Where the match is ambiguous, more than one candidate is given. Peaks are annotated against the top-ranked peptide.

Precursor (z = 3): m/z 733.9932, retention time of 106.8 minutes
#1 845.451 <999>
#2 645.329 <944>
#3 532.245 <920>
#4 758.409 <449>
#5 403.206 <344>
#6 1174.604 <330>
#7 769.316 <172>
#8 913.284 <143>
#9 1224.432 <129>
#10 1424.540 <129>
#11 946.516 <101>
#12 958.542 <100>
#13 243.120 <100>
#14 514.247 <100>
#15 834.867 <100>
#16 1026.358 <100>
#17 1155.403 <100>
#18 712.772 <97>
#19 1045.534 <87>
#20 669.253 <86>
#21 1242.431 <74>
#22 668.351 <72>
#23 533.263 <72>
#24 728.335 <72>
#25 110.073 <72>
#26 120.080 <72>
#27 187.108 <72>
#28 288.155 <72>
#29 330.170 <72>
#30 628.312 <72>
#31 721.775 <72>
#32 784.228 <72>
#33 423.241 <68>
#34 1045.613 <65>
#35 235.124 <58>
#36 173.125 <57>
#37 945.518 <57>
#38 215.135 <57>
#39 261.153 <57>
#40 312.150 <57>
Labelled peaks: 403.206 y3 | 532.245 y4 | 645.329 y5 | 758.409 y6 | 845.451 y7 | 958.542 y8 | 1174.604 y10 | 913.284 b5 | 1026.358 b6 | 1155.403 b7 | 1242.431 b8 | 514.247 y4-H2O | 628.312 y5-NH3 | 1224.432 b8-H2O | 1424.540 b10-H2O | 288.155 internal SLS | 120.080 imm F
Peptide call: DC[Glutathione]FNQIESLSLLENNR
Confidence: strong, 85%
Could also be: none
PTMs: glutathionylation on C2; Monoisotopic mass: 2198.9572 Da; Error: +0.2 ppm; Matched intensity: 74%; Cleavages seen: 9 of 15; Neutral mass: 2198.958 Da

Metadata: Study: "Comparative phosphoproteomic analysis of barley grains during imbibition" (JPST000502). Sample conditions: organism: Hordeum vulgare; strain: Golden Promise; material: embryo; extract: phosphopeptide enrichment (HAMMOC, titania). Proteins were digested with trypsin. The experiment used TripleTOF 5600 as its mass spectrometer.